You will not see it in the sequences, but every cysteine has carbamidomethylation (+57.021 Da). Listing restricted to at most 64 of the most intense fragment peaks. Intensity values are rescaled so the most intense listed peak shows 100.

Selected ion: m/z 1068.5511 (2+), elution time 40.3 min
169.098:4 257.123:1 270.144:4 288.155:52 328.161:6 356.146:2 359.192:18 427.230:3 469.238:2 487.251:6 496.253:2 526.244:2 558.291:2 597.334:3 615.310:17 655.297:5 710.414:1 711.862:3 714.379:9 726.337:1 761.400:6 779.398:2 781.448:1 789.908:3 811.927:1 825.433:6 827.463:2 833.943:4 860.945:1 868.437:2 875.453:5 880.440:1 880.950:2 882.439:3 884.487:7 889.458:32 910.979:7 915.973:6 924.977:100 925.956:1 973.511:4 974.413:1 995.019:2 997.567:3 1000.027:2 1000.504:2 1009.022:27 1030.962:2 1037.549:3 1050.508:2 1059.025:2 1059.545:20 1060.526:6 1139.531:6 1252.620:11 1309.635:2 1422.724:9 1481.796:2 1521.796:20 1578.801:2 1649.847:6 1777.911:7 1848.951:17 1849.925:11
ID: PEEGLEARGEALGLVGAQAPAT [very high, 99%]
Modifications: none; Matched intensity: 88%; Bonds covered: 16 of 21; Stretches of unproven order: P1-E3, G4-L5, G9-A11
Peaks accounted for:
288.155 → y3+
359.192 → y4+
487.251 → y5+
558.291 → y6+
615.310 → y7+
714.379 → y8+
827.463 → y9+
884.487 → y10+
997.567 → y11+
1481.796 → y16+
356.146 → b3+
526.244 → b5+
655.297 → b6+
726.337 → b7+
882.439 → b8+
1139.531 → b11+
1252.620 → b12+
1309.635 → b13+
1422.724 → b14+
711.862 → b14++
1521.796 → b15+
761.400 → b15++
1578.801 → b16+
789.908 → b16++
1649.847 → b17+
825.433 → b17++
1777.911 → b18+
889.458 → b18++
1848.951 → b19+
924.977 → b19++
973.511 → b20++
1009.022 → b21++
270.144 → y3-H2O+
469.238 → y5-H2O+
880.440 → b18-H2O++
880.950 → b18-NH3++
915.973 → b19-H2O++
1000.027 → b21-H2O++
1000.504 → b21-NH3++
1059.545 → precursor-H2O++
169.098 → internal-AP
257.123 → internal-GAQ
328.161 → internal-GAQA

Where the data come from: Recorded for this sample: run type: standard. Fragmented using HCD. Sample: chemically synthesised peptides.